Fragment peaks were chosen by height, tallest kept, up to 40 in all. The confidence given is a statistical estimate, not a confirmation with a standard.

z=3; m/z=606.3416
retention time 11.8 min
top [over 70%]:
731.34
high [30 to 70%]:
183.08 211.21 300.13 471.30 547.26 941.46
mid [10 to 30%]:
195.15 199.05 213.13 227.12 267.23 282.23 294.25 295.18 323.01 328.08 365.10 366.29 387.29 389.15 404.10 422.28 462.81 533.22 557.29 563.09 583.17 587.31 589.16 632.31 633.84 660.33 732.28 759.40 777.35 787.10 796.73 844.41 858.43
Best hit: EDPLKGHVPLALC(+57.02)VLR (0.99)
Elemental formula: C81H137N23O22S
Calculated monoisotopic mass: 1816.0029 Da
Precursor mass error: +0.0 ppm
Share of listed intensity explained: 47%
Neutral mass: 1816.003 Da
Fragment ions: 387.29 (y3), 389.15 (b7 2+), 471.30 (y8 2+), 547.26 (y4), 583.17 (b5), 589.16 (y10 2+), 660.33 (y5), 731.34 (y6), 732.28 (y6 iso1), 759.40 (b7-H2O), 777.35 (b7), 787.10 (y14 2+), 844.41 (y7), 858.43 (b8-H2O), 941.46 (y8)

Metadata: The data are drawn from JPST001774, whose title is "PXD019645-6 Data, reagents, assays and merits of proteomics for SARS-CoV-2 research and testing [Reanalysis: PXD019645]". Cell line lysates digested to peptides, analysed on an Orbitrap Fusion Lumos; includes stable isotope labelled and PRM assays; these runs are reprocessed search results. Peptides were produced with trypsin as the protease. Mass spectrometer used: Orbitrap Fusion Lumos. Low-resolution MS/MS; allow 0.5 m/z on fragment masses.